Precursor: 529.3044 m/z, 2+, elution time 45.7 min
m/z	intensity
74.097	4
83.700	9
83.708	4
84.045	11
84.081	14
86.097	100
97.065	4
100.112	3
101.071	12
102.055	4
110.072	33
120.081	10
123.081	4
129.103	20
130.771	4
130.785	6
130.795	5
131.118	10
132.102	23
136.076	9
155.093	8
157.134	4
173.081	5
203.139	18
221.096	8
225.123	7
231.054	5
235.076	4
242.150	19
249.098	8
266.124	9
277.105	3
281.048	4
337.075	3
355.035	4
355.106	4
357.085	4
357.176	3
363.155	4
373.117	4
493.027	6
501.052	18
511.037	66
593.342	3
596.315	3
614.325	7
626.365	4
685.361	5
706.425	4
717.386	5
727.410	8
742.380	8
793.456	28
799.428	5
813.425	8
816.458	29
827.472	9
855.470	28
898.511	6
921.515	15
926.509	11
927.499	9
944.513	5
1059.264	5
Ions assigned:
132.102 → y1 +L
203.139 → y2 +A
717.386 → y6
816.458 → y7 +V
944.513 → y8 +Q
242.150 → b2 +IQ
626.365 → b5 +VRE
727.410 → b6 +T
855.470 → b7 +Q
926.509 → b8 +A
799.428 → y7-17
927.499 → y8-17
225.123 → b2-17
827.472 → a7
898.511 → a8
84.045 → imm E-18
86.097 → imm L/I
101.071 → imm Q
102.055 → imm E
Possible identities: {"IQVRETQAL": 0.99}
PTMs: none; Chemical formula: C45H80N14O15; Intensity explained: 44%; Bonds covered: 7 of 8; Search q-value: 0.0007; Order taken from the database: R4-E5
Looks chimeric with: HQSLAIARY/2 at m/z 529.79, with b2 266.124, y5 593.342, y6 706.425, y7 793.456, y8 921.515

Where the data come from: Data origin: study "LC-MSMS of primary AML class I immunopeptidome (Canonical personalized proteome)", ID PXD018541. The sample under study is from Homo sapiens. The sample: material: leukemic blasts; clinical group: acute myeloid leukemia; extract: MHC class I peptides. The workflow contained no protease digestion step. For these measurements the instrument was Q Exactive HF.